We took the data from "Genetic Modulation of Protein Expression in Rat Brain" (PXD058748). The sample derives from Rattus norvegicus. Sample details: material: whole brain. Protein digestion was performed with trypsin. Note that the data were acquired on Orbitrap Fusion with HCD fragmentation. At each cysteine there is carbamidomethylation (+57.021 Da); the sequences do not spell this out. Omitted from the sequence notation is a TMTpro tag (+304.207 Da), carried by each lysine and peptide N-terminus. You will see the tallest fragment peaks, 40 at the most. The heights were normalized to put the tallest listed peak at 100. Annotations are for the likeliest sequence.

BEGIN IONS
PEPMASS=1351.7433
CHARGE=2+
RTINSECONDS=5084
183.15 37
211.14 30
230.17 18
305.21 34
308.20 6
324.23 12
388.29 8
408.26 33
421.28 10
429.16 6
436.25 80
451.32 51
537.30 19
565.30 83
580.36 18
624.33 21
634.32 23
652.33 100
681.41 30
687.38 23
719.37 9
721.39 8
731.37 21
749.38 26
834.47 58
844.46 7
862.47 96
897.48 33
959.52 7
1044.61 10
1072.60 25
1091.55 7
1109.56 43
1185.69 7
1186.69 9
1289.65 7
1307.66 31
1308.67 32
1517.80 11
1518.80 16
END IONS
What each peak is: 451.32 (y1) | 580.36 (y2) | 681.41 (y3) | 897.48 (y5) | 1109.56 (y7) | 1307.66 (y9) | 1517.80 (y11) | 436.25 (b1) | 565.30 (b2) | 652.33 (b3) | 749.38 (b4) | 862.47 (b5) | 959.52 (b6) | 1072.60 (b7) | 1185.69 (b8) | 1091.55 (y7-H2O) | 1289.65 (y9-H2O) | 634.32 (b3-H2O) | 731.37 (b4-H2O) | 844.46 (b5-H2O) | 408.26 (a1) | 537.30 (a2) | 624.33 (a3) | 721.39 (a4) | 834.47 (a5) | 1044.61 (a7) | 183.15 (int PI-CO) | 211.14 (int PI) | 308.20 (int PIP) | 324.23 (int IPI) | 421.28 (int PIPI) | 429.16 (int PDSE) | 305.21 (intact tag) | 1186.69 (b8 13C) | 1308.67 (y9 13C) | 1518.80 (y11 13C)
Suggested sequence: MESPIPILPLPTPDSETEK
ID confidence: 99%
Matched intensity: 95% | Backbone bonds with an ion: 14 of 18 | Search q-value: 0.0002 | Stretches of unproven order: P9-L10, P11-T12, P13-D14, S15-E16